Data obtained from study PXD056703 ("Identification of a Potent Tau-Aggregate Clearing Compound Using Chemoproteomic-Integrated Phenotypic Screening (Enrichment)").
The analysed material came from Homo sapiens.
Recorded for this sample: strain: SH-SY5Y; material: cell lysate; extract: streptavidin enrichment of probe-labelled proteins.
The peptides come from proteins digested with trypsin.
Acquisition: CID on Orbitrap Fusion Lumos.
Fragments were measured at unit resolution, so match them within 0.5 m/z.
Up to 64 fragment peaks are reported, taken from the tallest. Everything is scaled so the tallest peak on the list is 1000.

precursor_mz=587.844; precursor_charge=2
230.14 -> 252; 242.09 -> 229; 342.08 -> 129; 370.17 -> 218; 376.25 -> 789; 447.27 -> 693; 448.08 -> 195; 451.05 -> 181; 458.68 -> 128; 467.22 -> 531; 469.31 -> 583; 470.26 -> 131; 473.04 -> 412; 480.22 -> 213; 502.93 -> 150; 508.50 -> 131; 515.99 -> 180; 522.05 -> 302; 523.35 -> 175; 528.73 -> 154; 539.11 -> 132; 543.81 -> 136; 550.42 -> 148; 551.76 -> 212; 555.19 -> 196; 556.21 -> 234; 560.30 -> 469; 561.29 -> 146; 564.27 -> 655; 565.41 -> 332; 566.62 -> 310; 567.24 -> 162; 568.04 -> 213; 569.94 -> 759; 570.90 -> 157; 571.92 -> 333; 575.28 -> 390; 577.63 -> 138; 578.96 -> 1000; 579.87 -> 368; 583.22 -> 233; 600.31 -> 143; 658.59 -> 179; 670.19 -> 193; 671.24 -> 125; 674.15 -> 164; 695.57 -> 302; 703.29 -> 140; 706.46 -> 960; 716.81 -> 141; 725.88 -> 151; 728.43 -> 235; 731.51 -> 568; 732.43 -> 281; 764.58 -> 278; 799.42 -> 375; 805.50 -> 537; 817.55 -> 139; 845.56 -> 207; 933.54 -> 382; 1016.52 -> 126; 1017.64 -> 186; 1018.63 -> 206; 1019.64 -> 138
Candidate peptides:
- LQQVMQAK[+229.1629] (prob. 99%)
Modified residues: a TMT 6/10/11-plex tag on K8; Elemental formula: C48[13C]4H92N13[15N]O14S; Monoisotopic mass: 1173.6743 Da; Intensity explained: 41%; Cleavages seen: 6 of 7; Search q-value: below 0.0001; Measured neutral mass: 1173.673 Da; Order not fixed by the main ion series: L1-Q2
Peak assignments: 376.25 is y_1; 447.27 is y_2; 575.28 is y_3; 706.46 is y_4; 805.50 is y_5; 933.54 is y_6; 467.22 is y_6++; 242.09 is b_2; 370.17 is b_3; 469.31 is b_4; 600.31 is b_5; 728.43 is b_6; 799.42 is b_7; 583.22 is b_5-NH3; 578.96 is precursor-H2O++; 448.08 is y_2 isotope; 470.26 is b_4 isotope